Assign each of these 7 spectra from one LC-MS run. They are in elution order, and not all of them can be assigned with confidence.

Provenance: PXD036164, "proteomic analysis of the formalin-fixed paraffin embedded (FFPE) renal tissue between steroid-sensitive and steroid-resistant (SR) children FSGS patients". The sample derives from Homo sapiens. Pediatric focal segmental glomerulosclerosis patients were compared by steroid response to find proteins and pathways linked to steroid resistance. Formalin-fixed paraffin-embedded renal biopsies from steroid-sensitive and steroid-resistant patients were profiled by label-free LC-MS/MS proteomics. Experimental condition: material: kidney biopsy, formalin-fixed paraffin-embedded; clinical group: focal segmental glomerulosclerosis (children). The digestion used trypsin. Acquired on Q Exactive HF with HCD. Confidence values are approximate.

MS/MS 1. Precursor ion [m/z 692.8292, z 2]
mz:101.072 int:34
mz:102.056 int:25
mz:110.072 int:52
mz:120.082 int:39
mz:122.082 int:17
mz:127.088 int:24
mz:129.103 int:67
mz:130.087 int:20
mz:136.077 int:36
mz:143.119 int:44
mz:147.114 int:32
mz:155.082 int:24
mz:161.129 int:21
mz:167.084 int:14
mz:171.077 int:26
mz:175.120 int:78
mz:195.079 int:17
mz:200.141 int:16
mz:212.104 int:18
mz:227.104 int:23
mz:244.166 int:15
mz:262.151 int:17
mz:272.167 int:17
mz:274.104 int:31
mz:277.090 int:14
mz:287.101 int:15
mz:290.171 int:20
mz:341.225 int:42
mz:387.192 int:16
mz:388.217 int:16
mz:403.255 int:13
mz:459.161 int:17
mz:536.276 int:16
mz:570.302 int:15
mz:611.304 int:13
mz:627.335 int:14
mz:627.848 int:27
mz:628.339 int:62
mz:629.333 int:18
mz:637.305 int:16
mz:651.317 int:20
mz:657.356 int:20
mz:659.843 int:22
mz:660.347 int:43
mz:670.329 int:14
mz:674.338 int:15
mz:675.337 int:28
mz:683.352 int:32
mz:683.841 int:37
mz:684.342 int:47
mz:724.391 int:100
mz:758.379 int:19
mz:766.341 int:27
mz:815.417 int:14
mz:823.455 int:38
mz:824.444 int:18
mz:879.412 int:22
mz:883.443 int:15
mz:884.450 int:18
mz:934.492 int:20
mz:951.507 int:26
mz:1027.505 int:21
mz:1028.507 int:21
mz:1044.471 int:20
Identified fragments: 147.114 [y1 +K], 290.171 [y2 +E(+14.02)], 403.255 [y3 +I], 724.391 [y6 +GTY], 823.455 [y7 +V], 951.507 [y8 +Q], 287.101 [b3 +GND], 129.103 [y1-18], 130.087 [y1-17], 934.492 [y8-17], 101.072 [imm(Q)], 136.077 [imm(Y)]
Possible peptides:
1) GNDM(+15.99)QVGTYIE(+14.02)K (85%)
2) GNDM(+15.99)QVGTYIEK(+14.02) (5%)
Same sequence; the site is what is uncertain.
PTMs: oxidation on M4 and methylation on E11
Chemical formula: C58H93N15O22S
Explained intensity: 25%
Cleavages seen: 7 of 11
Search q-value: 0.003
Precursor neutral mass: 1383.644 Da

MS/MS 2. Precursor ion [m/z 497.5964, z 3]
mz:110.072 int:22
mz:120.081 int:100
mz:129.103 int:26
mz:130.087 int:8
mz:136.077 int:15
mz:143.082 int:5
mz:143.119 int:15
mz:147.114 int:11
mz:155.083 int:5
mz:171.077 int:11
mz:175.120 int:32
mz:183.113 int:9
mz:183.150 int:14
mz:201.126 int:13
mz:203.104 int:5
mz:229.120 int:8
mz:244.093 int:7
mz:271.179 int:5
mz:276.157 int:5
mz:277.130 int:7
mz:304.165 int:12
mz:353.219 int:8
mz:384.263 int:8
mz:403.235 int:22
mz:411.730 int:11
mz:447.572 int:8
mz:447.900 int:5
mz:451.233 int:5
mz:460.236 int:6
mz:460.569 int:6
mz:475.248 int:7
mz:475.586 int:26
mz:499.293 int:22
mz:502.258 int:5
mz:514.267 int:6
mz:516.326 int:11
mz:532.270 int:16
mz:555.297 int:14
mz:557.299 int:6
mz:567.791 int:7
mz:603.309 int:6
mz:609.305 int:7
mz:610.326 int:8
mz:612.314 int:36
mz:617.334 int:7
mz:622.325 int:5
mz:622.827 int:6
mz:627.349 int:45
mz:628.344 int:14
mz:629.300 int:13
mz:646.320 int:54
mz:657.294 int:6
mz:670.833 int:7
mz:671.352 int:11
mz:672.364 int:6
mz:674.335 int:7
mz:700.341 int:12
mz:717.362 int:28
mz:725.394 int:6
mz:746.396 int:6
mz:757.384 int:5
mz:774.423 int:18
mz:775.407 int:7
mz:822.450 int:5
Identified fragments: 175.120 [y1 +R], 304.165 [y2 +E], 403.235 [y3 +V], 532.270 [y4 +E], 646.320 [y5 +N], 717.362 [y6 +A], 271.179 [b2 +K(+14.02)Q], 384.263 [b3 +I], 499.293 [b4 +D], 627.349 [b5 +Q], 774.423 [b6 +F], 514.267 [y4-18], 629.300 [y5-17], 700.341 [y6-17], 610.326 [b5-17], 757.384 [b6-17], 201.126 [internal ID-28], 229.120 [internal ID], 244.093 [internal DQ], 120.081 [imm(F)]
Possible peptides:
1) K(+14.02)QIDQFANEVER (85%)
PTMs: methylation on K1
Chemical formula: C64H103N19O22
Explained intensity: 50%
Cleavages seen: 10 of 11
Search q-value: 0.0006
Precursor neutral mass: 1489.767 Da

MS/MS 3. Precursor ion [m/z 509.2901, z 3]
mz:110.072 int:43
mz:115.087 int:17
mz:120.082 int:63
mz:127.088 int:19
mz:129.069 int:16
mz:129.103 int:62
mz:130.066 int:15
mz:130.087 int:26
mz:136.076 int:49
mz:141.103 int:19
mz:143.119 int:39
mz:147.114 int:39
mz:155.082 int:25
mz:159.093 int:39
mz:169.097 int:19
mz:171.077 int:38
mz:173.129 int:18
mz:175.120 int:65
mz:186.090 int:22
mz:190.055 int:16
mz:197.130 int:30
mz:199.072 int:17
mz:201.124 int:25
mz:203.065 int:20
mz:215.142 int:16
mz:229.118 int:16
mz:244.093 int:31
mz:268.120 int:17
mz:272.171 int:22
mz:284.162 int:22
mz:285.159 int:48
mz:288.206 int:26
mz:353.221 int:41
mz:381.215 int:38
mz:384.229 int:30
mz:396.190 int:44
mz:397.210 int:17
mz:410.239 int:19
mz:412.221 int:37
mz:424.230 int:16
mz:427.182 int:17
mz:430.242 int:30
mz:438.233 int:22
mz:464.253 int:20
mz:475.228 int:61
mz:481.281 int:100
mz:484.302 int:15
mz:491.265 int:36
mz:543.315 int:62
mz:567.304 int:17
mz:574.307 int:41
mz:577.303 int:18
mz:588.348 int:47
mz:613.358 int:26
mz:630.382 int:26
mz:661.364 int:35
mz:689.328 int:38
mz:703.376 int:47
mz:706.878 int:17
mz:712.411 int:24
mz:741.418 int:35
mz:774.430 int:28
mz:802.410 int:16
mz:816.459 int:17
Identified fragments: 147.114 [y1 +K], 543.315 [y5], 613.358 [b5], 741.418 [b6 +Q], 129.103 [y1-18], 130.087 [y1-17], 130.066 [y2-17^2], 567.304 [b10-18^2]
Possible peptides:
1) K(+14.02)VIEEQLEPAVEK (35%)
Precursor neutral mass: 1524.848 Da

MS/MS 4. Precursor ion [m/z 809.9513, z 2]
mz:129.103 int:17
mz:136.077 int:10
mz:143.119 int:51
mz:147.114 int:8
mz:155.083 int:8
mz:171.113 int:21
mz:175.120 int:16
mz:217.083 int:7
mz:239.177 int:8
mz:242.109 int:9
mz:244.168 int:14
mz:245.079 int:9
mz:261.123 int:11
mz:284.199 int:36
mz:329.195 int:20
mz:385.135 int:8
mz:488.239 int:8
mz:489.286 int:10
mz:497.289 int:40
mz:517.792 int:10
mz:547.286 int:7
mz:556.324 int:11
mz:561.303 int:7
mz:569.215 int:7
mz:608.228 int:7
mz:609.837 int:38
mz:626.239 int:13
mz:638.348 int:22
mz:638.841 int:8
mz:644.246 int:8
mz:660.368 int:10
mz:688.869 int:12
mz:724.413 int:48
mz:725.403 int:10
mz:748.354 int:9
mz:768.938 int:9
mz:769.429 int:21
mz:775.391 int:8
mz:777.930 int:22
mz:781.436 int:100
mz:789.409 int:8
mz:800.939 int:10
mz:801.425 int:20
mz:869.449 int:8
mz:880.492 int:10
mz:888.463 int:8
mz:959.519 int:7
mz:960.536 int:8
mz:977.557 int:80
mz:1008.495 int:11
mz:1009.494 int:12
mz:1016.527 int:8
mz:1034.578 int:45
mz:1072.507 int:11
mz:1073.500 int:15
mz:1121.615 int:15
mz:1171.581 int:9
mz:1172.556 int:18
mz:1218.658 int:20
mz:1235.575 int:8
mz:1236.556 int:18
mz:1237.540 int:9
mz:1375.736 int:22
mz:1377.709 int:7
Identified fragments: 147.114 [y1 +K], 547.286 [y6], 660.368 [y7 +I], 775.391 [y8 +D], 1375.736 [y13], 244.168 [b2 +TK(+14.02)], 959.519 [b8], 129.103 [y1-18], 556.324 [b10-18^2], 800.939 [precursor-18^2], 801.425 [precursor-17^2], 136.077 [imm(Y)]
Possible peptides:
1) TK(+14.02)PYIQVDIGGGQTK (40%)
Precursor neutral mass: 1617.888 Da

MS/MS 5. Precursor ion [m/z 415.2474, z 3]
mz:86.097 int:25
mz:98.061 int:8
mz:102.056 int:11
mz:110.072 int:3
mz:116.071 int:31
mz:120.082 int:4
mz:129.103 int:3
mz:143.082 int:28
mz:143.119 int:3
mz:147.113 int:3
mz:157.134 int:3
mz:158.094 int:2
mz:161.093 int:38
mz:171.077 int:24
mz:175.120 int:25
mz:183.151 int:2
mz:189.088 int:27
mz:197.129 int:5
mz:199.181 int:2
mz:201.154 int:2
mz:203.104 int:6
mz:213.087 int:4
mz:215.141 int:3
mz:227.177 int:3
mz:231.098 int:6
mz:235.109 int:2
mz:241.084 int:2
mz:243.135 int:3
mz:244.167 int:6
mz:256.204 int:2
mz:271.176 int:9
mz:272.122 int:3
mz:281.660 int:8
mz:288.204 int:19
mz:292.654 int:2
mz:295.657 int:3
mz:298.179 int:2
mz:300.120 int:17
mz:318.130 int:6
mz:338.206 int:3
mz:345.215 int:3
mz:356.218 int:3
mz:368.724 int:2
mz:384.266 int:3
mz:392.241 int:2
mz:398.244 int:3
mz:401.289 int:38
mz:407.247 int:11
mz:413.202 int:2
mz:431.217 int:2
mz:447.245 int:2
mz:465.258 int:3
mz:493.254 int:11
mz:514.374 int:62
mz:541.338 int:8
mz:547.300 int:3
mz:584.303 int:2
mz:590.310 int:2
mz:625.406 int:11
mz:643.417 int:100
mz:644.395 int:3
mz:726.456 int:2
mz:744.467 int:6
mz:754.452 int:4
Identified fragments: 147.113 [y1 +K], 244.167 [y2 +P], 345.215 [y3 +T], 541.338 [y5 +PV], 271.176 [y5^2], 493.254 [b4], 590.310 [b5 +P], 295.657 [b5^2], 129.103 [y1-18], 465.258 [a4], 86.097 [imm(L/I)], 110.072 [imm(H)]
Possible peptides:
1) QH(+57.02)GIPIPVTPK (20%)
2) PPRAFC(+57.02)LLLR via the M+1 peak (15%)
3) (+57.02)-QHGIPIPVTPK (15%)
Precursor neutral mass: 1242.720 Da

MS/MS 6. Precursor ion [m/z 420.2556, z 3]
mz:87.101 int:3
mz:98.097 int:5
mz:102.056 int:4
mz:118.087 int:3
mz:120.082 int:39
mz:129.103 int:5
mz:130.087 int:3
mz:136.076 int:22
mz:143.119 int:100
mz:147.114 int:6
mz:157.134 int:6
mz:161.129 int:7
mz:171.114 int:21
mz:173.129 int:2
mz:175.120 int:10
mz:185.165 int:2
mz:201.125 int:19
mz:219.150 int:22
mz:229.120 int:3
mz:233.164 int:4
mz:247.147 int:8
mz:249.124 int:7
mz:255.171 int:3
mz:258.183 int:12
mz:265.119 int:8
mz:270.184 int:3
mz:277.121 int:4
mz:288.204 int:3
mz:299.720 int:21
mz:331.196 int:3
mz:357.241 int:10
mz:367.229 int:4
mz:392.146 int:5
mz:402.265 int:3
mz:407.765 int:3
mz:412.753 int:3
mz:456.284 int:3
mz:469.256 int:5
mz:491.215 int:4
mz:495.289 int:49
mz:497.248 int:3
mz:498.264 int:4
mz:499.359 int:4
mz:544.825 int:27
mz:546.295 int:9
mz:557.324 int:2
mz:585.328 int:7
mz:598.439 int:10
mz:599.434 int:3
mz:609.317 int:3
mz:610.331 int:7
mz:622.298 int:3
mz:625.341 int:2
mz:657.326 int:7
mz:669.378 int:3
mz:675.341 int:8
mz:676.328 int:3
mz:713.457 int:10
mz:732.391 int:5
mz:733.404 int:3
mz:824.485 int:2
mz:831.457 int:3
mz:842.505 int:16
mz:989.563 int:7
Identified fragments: 147.114 [y1 +K], 499.359 [y4 +K(+28.03)VP], 598.439 [y5 +V], 299.720 [y5^2], 713.457 [y6 +D], 842.505 [y7 +E], 989.563 [y8 +F], 495.289 [y8^2], 544.825 [y9^2 +V], 171.114 [b2 +GI], 270.184 [b3 +V], 546.295 [b5 +FE], 129.103 [y1-18], 130.087 [y1-17], 824.485 [y7-18], 412.753 [y7-18^2], 143.119 [a2], 219.150 [internal VF-28], 247.147 [internal VF], 249.124 [internal FE-28], 277.121 [internal FE], 392.146 [internal FED], 491.215 [internal VFED], 102.056 [imm(E)], 120.082 [imm(F)]
Possible peptides:
1) GIVFEDVK(+28.03)VPK (80%)
Precursor neutral mass: 1257.745 Da

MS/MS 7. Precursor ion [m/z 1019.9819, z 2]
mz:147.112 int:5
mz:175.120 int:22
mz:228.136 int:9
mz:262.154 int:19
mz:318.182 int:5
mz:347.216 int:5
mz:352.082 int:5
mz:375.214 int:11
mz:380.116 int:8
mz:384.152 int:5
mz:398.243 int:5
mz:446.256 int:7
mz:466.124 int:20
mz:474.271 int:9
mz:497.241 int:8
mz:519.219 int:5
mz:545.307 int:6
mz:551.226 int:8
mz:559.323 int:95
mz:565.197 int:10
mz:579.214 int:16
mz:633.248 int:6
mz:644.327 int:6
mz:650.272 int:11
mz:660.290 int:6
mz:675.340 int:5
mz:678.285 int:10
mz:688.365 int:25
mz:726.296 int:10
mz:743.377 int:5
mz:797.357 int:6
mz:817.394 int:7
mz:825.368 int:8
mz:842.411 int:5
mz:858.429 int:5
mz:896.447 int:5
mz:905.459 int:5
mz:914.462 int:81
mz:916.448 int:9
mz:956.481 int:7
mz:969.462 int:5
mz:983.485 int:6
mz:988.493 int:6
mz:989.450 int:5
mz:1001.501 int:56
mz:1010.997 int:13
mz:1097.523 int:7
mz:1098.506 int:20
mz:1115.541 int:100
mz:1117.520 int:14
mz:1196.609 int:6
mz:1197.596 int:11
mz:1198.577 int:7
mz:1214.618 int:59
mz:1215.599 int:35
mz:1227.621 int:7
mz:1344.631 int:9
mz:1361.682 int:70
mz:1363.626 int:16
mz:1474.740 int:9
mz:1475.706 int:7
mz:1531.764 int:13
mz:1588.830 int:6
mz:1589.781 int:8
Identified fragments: 175.120 [y1 +R], 262.154 [y2 +S], 559.323 [y5 +PSL], 688.365 [y6 +E], 817.394 [y7 +E], 914.462 [y8 +P], 1001.501 [y9 +S], 1115.541 [y10 +N], 1214.618 [y11 +V], 1361.682 [y12 +F], 1474.740 [y13 +L], 1531.764 [y14 +G], 1588.830 [y15 +G], 380.116 [b3 +VC(+47.98)E], 565.197 [b6 +AGG], 678.285 [b7 +L], 896.447 [y8-18], 983.485 [y9-18], 1097.523 [y10-18], 1098.506 [y10-17], 1196.609 [y11-18], 1197.596 [y11-17], 1344.631 [y12-17], 228.136 [internal GGL], 318.182 [internal GLF], 352.082 [internal C(+47.98)EA], 474.271 [internal LFVN]
Possible peptides:
1) VC(+47.98)EAGGLFVNSPEEPSLSR (85%)
PTMs: trioxidation on C2
Chemical formula: C85H135N23O33S
Explained intensity: 68%
Cleavages seen: 14 of 18
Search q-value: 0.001
Precursor neutral mass: 2037.949 Da